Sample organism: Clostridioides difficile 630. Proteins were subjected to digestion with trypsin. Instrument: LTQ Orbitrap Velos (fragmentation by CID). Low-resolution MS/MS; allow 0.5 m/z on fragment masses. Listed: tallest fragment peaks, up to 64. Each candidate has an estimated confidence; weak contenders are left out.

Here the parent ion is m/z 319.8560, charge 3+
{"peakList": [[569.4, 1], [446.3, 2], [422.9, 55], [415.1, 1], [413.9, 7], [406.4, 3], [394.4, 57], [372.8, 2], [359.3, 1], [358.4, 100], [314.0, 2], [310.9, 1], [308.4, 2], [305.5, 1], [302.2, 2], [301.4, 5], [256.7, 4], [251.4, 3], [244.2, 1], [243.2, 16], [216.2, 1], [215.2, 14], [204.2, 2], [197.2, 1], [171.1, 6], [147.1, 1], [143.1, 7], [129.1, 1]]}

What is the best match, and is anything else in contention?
{"LELRPAMK": "very high, 99%"}

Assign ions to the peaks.
y6++ 358.4; y7++ 422.9; b2 243.2; a2 215.2; y7-H2O++ 413.9; b4++ 256.7; b7++ 406.4; y4 446.3; parent-H2O+++ 314.0

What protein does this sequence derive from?
Alanine racemase (alr2, Q180W0), residues 242 to 249.

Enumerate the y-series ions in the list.
y4, y6 and y7.

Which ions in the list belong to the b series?
b2, b4 and b7.

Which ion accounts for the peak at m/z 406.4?
The ion b7++ gives the peak at m/z 406.4; it corresponds to the first 7 residues (LELRPAM), charge 2+.